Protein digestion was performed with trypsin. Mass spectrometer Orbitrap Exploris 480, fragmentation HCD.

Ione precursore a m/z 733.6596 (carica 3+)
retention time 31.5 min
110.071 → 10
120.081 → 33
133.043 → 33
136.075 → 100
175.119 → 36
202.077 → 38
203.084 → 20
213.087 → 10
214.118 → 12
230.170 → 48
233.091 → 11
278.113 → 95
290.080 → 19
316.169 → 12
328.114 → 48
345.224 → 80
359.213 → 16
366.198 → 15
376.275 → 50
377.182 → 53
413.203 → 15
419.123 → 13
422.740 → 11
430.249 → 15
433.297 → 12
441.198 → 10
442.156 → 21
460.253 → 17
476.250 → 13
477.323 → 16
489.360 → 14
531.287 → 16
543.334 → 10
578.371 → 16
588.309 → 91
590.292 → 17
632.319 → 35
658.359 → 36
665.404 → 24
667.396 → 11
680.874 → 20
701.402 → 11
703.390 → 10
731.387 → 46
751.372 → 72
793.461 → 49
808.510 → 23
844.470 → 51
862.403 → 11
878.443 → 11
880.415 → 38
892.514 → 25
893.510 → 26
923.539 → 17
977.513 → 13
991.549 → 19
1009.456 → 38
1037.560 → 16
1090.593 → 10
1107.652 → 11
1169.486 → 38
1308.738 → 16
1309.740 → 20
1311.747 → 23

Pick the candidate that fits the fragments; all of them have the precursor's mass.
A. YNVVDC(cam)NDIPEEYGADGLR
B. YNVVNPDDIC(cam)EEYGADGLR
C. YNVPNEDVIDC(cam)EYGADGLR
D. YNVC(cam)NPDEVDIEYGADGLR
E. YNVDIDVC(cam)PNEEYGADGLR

B fits best. Looking at matched b and y ions, we get 11 for A, 13 for B, 9 for C, 9 for D and 10 for E.

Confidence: firm
Fragment annotation: imm. C(cam) = 133.043 | imm. Y = 136.075 | y1 = 175.119 | int. PD = 213.087 | int. NV = 214.118 | b2 = 278.113 | int. C(cam)E = 290.080 | int. PDD = 328.114 | y3 = 345.224 | b3 = 377.182 | int. C(cam)EE = 419.123 | int. PDDI = 441.198 | int. NPDD = 442.156 | y4 = 460.253 | b4 = 476.250 | y5 = 531.287 | y6 = 588.309 | b5 = 590.292 | y7 = 751.372 | y8-H2O = 862.403 | y8 = 880.415 | y9 = 1009.456 | y10 = 1169.486